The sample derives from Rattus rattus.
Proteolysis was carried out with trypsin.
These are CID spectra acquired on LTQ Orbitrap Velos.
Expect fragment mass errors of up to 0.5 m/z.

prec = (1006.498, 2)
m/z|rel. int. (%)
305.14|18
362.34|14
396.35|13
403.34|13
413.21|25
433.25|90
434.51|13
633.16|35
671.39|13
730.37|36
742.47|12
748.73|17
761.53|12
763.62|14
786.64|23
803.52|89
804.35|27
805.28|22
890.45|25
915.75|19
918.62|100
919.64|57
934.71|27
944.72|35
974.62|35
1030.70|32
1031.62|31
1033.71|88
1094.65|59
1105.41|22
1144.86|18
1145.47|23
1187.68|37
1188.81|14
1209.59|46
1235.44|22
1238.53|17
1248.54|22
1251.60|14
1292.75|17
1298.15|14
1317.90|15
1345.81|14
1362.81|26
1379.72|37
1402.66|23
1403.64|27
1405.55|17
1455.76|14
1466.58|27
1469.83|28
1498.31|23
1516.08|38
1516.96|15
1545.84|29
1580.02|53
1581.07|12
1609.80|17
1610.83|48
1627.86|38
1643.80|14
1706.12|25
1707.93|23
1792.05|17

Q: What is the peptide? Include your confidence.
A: [iTRAQ8plex]-QISQM[Oxidation]ADDTVAELDR
Assignment confidence: high

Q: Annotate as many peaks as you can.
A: {"403.34": "y3", "433.25": "b1", "761.53": "b4", "803.52": "y7", "804.35": "y7 M+1", "890.45": "b5-H2O", "918.62": "y8", "919.64": "y8 M+1", "1033.71": "y9", "1094.65": "b7", "1209.59": "b8", "1251.60": "y11", "1292.75": "b9-H2O", "1379.72": "y12", "1466.58": "y13", "1580.02": "y14", "1581.07": "y14 M+1", "1609.80": "b12"}

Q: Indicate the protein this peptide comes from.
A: Ribosome-recycling factor, mitochondrial (Mrrf, Q5RKI9, Rattus norvegicus), residues 237 to 251.